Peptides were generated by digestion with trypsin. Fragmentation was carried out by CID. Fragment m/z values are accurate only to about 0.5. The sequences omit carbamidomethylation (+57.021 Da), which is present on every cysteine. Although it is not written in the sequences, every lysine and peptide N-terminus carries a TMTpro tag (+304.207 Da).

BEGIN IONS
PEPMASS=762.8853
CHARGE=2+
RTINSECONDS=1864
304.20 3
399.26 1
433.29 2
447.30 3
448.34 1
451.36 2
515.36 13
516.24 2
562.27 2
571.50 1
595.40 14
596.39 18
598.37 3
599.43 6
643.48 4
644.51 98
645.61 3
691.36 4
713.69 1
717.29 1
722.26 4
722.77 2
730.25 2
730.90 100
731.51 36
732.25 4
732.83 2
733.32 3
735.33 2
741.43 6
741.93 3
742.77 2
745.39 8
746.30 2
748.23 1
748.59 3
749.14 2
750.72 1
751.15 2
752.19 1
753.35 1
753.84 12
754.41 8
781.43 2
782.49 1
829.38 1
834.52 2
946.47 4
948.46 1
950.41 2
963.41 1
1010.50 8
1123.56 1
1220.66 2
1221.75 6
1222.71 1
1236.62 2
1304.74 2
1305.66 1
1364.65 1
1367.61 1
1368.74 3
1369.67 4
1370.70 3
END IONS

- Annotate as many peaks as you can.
  731.51: b4-17
515.36: y4
753.84: prec-18^2
1010.50: b6
691.36: b3
946.47: y8-17
748.59: b4
516.24: y4 13C
562.27: b2
730.25: b4-18

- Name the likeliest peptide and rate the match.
  #1 QEEGM[Oxidation]DLINR | 99%